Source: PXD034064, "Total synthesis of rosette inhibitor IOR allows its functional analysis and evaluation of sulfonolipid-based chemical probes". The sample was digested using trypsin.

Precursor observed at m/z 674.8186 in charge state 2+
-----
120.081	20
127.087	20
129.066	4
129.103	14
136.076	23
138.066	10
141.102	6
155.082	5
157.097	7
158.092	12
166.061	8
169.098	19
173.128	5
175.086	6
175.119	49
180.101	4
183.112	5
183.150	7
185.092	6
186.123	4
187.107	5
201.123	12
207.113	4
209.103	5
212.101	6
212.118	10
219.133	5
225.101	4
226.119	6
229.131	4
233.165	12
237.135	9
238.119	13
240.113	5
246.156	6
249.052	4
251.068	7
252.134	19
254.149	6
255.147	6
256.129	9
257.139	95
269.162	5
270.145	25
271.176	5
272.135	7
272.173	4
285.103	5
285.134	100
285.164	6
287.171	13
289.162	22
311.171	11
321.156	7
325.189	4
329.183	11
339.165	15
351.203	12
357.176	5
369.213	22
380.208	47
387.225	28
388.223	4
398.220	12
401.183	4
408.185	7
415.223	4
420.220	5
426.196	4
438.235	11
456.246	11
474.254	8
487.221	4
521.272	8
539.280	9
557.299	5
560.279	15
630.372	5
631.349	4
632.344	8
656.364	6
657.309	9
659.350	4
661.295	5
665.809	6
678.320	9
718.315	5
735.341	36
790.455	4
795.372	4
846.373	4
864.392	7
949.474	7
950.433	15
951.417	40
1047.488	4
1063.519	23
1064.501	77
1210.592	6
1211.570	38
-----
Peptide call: HFISQ(+0.98)GPYENR
Match probability: 99%
Chemical formula: C60H85N17O19; Explained intensity: 52%; Bond coverage: 8 of 10; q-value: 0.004; Protein match: Vacuolar proton pump subunit B (PTSG_07986, F2UGX4); Protein positions: 444-454; Precursor neutral mass: 1347.623 Da
Fragment matches: y1 (175.12), y2 (289.16), y5 (678.32), y6 (735.34), y7 (864.39), y8 (951.42), y9 (1064.50), y10 (1211.57), b2 (285.13), b3 (398.22), y1-NH3 (158.09), y2-NH3 (272.14), y5-NH3 (661.30), y6-NH3 (718.32), y7-H2O (846.37), b3-H2O (380.21), a2 (257.14), precursor-H2O++ (665.81), int GP-CO (127.09), int GP (155.08), int IS-CO (173.13), int IS-H2O (183.11), int IS (201.12), imm. F (120.08), imm. Y (136.08)